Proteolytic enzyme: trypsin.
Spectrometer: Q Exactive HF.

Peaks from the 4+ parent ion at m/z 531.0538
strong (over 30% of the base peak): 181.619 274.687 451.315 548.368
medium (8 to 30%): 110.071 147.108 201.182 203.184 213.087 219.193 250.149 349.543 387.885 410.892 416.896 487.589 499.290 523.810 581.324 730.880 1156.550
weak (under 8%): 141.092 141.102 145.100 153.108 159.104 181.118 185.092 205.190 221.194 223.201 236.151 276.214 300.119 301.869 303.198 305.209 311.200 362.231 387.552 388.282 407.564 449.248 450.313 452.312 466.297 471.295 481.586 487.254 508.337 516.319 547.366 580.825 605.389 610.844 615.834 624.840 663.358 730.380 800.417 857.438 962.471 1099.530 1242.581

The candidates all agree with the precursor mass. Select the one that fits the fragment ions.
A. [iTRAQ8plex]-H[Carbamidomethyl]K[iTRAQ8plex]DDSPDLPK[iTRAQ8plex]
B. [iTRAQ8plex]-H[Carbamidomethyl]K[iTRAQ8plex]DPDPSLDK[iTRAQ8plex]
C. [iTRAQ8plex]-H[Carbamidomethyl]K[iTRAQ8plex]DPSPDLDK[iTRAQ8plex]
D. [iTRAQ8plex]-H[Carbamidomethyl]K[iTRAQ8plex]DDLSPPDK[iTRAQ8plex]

Selected: A, [iTRAQ8plex]-H[Carbamidomethyl]K[iTRAQ8plex]DDSPDLPK[iTRAQ8plex]. In terms of matched b and y ions, the counts are 16 for A, 7 for B, 7 for C and 9 for D.

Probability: 90%
Annotated peaks: y1 at 451.32; y2 at 548.37; y2(2+) at 274.69; b1 at 499.29; b1(2+) at 250.15; b2(2+) at 466.30; b2(3+) at 311.20; b3(2+) at 523.81; b3(3+) at 349.54; b4(2+) at 581.32; b4(3+) at 387.89; b5(2+) at 624.84; b5(3+) at 416.90; b6(3+) at 449.25; b7(2+) at 730.88; b7(3+) at 487.59; b5-18(2+) at 615.83; a1 at 471.30; SP internal at 185.09; PD internal at 213.09; DSP internal at 300.12; K[iTRAQ8plex]DD internal at 663.36; imm. H at 110.07; cleaved tag at 305.21